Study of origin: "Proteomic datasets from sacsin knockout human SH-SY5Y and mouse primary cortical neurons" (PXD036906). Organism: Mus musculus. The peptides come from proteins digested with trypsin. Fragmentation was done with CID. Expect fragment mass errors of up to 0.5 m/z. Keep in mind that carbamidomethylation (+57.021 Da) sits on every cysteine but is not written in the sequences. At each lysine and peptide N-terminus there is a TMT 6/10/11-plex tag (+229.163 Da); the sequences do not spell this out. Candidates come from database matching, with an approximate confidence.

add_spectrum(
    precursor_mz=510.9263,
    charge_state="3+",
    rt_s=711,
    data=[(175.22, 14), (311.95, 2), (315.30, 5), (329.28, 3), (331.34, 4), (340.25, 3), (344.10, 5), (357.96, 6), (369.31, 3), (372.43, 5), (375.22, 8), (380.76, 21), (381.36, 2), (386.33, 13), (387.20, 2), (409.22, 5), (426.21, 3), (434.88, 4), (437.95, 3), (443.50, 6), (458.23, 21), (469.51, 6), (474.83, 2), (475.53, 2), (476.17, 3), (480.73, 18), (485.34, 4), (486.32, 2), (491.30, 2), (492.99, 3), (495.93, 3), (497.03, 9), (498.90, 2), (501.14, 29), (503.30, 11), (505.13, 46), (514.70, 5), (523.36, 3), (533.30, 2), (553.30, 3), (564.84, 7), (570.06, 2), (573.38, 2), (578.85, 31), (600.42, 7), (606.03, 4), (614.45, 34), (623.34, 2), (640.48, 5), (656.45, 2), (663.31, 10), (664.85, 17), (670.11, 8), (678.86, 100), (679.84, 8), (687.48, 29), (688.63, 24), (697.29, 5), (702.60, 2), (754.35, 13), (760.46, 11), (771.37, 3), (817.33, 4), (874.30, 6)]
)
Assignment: RPSSGGPCQAER
Estimated confidence: confident
PTMs: only the fixed ones | Theoretical neutral mass: 1529.7572 Da | Bonds covered: 8 of 11 | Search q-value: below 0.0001 | Protein match: Neurexin-2 (Nrxn2, E9Q7X7) | Location: 1470-1481 | Organism: Mus musculus | Observed mass: 1529.757 Da | Stretches of unproven order: P2-G5
Annotated peaks: 175.22 y(1) | 375.22 y(3) | 503.30 y(4) | 663.31 y(5) | 760.46 y(6) | 380.76 y(6)²⁺ | 817.33 y(7) | 409.22 y(7)²⁺ | 573.38 y(11)²⁺ | 386.33 b(1) | 434.88 b(7)²⁺ | 578.85 b(9)²⁺ | 614.45 b(10)²⁺ | 678.86 b(11)²⁺ | 505.13 parent-H2O³⁺ | 387.20 b(1)+i